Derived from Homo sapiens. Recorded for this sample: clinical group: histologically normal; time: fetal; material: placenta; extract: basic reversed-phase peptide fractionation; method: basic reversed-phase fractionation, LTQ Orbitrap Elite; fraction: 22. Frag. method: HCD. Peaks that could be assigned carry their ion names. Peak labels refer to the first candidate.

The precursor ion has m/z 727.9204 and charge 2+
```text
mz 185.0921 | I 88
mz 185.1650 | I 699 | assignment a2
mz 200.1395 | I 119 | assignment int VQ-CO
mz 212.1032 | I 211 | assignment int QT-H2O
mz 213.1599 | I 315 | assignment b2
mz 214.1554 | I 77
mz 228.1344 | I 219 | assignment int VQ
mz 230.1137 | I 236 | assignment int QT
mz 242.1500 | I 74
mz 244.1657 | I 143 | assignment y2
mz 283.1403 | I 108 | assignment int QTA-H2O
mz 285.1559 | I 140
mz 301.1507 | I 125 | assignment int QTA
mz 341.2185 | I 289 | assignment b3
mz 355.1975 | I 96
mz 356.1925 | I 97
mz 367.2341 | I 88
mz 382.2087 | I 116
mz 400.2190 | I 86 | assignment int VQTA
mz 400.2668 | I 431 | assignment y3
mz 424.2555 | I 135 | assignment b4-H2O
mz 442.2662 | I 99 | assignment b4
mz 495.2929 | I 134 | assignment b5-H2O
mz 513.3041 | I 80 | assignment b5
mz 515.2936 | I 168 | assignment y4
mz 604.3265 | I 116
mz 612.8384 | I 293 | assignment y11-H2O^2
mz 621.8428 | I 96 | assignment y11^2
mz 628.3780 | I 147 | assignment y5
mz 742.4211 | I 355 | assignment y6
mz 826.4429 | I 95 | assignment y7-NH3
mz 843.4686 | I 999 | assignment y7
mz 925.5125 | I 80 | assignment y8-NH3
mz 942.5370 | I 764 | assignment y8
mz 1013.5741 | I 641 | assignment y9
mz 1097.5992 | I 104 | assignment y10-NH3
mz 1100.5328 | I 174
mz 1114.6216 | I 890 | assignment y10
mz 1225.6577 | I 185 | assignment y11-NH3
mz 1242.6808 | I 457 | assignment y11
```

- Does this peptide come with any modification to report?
  No modifications to list.

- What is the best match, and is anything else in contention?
  LVQTAVTNIDRPK
How sure: 99%

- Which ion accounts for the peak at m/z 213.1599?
  m/z 213.1599 is due to b2, that is, the first 2 residues (LV), charge 1+.

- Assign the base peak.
  m/z: 843.4686 | Ion: y7 | Description: the last 7 residues (TNIDRPK), charge 1+

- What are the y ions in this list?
  y2, y3, y4, y5, y6, y7, y8, y9, y10 and y11.